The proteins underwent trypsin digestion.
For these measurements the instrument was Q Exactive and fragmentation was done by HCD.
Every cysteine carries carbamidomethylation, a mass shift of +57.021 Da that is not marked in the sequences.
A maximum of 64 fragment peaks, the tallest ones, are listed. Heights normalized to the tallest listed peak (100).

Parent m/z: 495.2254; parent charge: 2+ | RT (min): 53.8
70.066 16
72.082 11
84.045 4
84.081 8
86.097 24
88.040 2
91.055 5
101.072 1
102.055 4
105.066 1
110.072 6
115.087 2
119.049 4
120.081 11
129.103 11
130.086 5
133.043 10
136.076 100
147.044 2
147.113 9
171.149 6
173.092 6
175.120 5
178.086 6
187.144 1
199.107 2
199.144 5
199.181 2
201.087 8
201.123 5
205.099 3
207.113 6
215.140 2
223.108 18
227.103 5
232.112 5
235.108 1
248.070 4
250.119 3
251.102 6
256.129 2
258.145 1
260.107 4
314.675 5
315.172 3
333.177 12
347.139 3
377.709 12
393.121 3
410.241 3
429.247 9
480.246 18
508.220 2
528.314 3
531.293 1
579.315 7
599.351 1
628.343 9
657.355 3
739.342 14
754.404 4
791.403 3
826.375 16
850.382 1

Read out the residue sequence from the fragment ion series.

The precursor, m/z 495.2254 with charge state 2+, has neutral mass 988.436 Da.

The y-ion series, read from the C-terminus, with a start of 19.018 (water plus a proton):
y1 147.113: +128.095 = K
y ion 333.177: +186.064 = perhaps W, or A + D, or E + G (order unknown)
y ion 480.246: +147.069 = F
y ion 579.315: +99.069 = V
y ion 739.342: +160.027 = C(+57.02)
y ion 826.375: +87.033 = S
What remains between the final y ion and the whole peptide (MH+)? 163.07 = Y

These steps get as far as YSCVF(186.064 Da)K, leaving the gaps open.

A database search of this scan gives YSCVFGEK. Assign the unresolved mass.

- GE: calculated 186.064, observed 186.064
The whole peptide comes to 988.432 Da, against 988.436 measured.

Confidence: confident, 99%
Peak labels: 147.113 is y1 | 333.177 is y3 | 480.246 is y4 | 579.315 is y5 | 739.342 is y6 | 826.375 is y7 | 251.102 is b2 | 129.103 is y1-H2O | 130.086 is y1-NH3 | 258.145 is y2-H2O | 232.112 is y4-NH3 2+ | 393.121 is b3-H2O | 223.108 is a2 | 205.099 is internal FG | 248.070 is internal SC | 260.107 is internal CV | 347.139 is internal SCV | 72.082 is Imm-V | 84.045 is Imm-E-H2O | 84.081 is Imm-K-NH3 | 102.055 is Imm-E | 120.081 is Imm-F | 133.043 is Imm-C(cam) | 136.076 is Imm-Y